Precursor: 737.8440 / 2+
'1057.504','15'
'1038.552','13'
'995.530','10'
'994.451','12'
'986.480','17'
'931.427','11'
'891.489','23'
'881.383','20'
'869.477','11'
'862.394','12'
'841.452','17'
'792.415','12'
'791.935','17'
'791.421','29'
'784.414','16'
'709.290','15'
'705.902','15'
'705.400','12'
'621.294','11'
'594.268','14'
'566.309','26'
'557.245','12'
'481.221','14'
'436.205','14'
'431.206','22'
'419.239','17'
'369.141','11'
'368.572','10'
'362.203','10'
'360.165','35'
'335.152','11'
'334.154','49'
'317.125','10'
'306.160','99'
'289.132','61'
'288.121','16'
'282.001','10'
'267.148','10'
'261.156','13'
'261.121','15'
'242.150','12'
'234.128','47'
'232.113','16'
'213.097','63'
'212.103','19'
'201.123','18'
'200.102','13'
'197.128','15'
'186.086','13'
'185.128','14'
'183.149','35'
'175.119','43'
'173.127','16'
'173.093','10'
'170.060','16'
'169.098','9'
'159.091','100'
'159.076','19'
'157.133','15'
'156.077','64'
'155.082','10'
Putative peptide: WFFLTADYAFGH (confident)
Mods: none
Formula: C75H91N15O17
Monoisotopic mass: 1473.6717 Da
Intensity explained: 38%
Backbone bonds with an ion: 9 of 11
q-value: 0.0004
Observed mass: 1473.673 Da
Specificity: one end was not made by the enzyme
Annotation: y1 156.08, immonium W 159.09, y2 213.10, a2 306.16, b2 334.15, y3 360.17, y4 431.21, b3 481.22, y5 594.27, y6 709.29, y8 881.38, y9 994.45

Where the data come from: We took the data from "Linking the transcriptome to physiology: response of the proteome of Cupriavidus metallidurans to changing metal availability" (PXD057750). Material from Cupriavidus metallidurans CH34 was analysed. Protein digestion was performed with trypsin. Note that the data were acquired on Orbitrap Exploris 480 with HCD fragmentation.